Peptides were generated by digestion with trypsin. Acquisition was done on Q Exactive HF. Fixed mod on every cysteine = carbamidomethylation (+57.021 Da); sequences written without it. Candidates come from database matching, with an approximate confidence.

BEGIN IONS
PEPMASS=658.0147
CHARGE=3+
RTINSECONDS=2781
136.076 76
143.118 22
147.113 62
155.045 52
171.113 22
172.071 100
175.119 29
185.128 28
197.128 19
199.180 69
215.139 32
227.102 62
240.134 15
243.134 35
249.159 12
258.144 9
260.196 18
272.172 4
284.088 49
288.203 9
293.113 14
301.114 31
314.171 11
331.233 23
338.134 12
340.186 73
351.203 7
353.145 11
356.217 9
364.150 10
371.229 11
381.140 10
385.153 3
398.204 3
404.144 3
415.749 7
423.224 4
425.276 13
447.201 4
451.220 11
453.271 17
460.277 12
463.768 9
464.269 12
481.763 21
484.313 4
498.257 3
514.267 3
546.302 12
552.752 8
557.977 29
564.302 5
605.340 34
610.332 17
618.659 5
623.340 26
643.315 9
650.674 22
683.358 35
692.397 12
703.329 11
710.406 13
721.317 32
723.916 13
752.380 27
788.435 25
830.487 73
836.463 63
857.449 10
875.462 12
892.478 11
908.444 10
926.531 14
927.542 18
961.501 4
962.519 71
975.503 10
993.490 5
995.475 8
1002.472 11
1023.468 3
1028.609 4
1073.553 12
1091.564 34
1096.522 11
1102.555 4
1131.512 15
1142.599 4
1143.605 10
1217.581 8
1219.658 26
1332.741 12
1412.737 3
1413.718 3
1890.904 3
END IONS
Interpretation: GNEPELIKEPLEYEAIK
Confidence: 0.99
Chemical formula: C89H142N20O30
Error: +1.1 ppm
Stretches of unproven order: G1-N2, P4-L6, P10-L11
Labelled peaks: 172.07: b2; 136.08: immonium Y; 340.19: internal PEL; 962.52: y8; 836.46: y14 2+; 147.11: y1; 227.10: internal EP; 155.05: b2-NH3; 284.09: b3-NH3; 243.13: internal EL; 1091.56: y9; 215.14: internal EL-CO; 301.11: b3; 557.98: y14 3+; 185.13: internal AI; 752.38: y6; 623.34: y5; 1219.66: y10; 331.23: y3; 481.76: y8 2+; 260.20: y2; 453.27: internal PELI; 610.33: y10 2+; 240.13: internal KE-H2O; 293.11: internal EY; 710.41: internal PELIKE; 1073.55: y9-H2O; 1332.74: y11; 460.28: y4; 703.33: internal PLEYEA; 314.17: internal EAI; 371.23: internal IKE; 892.48: y15-NH3 2+; 381.14: b4-NH3; 364.15: internal YEA; 258.14: internal KE; 356.22: internal ELI; 993.49: b9-NH3; 484.31: internal ELIK